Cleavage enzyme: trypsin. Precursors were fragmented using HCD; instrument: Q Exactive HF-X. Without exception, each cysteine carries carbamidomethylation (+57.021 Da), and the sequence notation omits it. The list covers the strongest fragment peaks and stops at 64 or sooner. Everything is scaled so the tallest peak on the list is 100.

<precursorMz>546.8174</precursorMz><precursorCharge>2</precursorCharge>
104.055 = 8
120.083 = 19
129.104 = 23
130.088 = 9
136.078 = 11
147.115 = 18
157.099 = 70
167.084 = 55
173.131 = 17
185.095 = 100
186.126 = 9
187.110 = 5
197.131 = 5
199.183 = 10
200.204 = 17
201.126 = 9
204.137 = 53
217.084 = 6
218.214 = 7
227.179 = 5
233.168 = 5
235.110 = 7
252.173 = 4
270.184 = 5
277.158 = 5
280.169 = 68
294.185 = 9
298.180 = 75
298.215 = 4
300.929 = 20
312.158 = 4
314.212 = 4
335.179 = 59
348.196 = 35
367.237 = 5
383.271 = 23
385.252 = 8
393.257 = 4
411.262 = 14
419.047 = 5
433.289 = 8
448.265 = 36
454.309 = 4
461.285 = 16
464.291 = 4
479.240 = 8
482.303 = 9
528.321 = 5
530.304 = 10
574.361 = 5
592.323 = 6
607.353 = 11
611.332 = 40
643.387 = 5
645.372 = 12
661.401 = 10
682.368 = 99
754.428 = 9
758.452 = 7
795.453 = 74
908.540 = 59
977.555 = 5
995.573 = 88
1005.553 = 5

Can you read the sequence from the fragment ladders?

Precursor neutral mass is 1091.620 Da (m/z 546.8174, charge state 2+).

For the y series, read from the C-terminus and start from water plus a proton (19.018):
y1 147.115: +128.097 = K
y2 204.137: +57.022 = G
y3 335.179: +131.042 = M
y4 448.265: +113.086 = L/I
y5 611.332: +163.067 = Y
y6 682.368: +71.036 = A
y7 795.453: +113.085 = L/I
y8 908.540: +113.087 = L/I
y9 995.573: +87.033 = S
From the end of the y ladder to the whole peptide (MH+): 97.05 = P

b ions: N-terminus first, starting mass one proton (1.007):
b2 185.095: +184.088 = maybe P + S; order not shown
b3 298.180: +113.085 = L/I
b4 411.262: +113.082 = L/I
b5 482.303: +71.041 = A
b6 645.372: +163.069 = Y
b7 758.452: +113.080 = L/I
From the end of the b ladder to the whole peptide (MH+, less water): 316.16 = an open gap

The matched sequence, PSLIAYLMGK, has a theoretical mass of 1091.605 Da. These steps cannot tell L from I.

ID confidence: 99%
Fragment annotation: 104.055 = immonium M, 129.104 = y_1-H2O, 130.088 = y_1-NH3, 136.078 = immonium Y, 147.115 = y_1, 157.099 = a_2, 167.084 = b_2-H2O, 173.131 = internal SL-CO, 185.095 = b_2, 186.126 = y_2-H2O, 187.110 = y_2-NH3, 199.183 = internal LI-CO, 201.126 = internal SL, 204.137 = y_2, 227.179 = internal LI, 235.110 = internal AY, 270.184 = a_3, 277.158 = internal YL, 280.169 = b_3-H2O, 298.180 = b_3, 298.215 = internal LIA, 314.212 = internal SLI, 335.179 = y_3, 348.196 = internal IAY, 383.271 = a_4, 385.252 = internal SLIA, 393.257 = b_4-H2O, 411.262 = b_4, 448.265 = y_4, 454.309 = a_5, 461.285 = internal LIAY, 464.291 = b_5-H2O, 479.240 = internal AYLM, 482.303 = b_5, 611.332 = y_5, 645.372 = b_6, 682.368 = y_6, 758.452 = b_7, 795.453 = y_7, 908.540 = y_8, 977.555 = y_9-H2O, 995.573 = y_9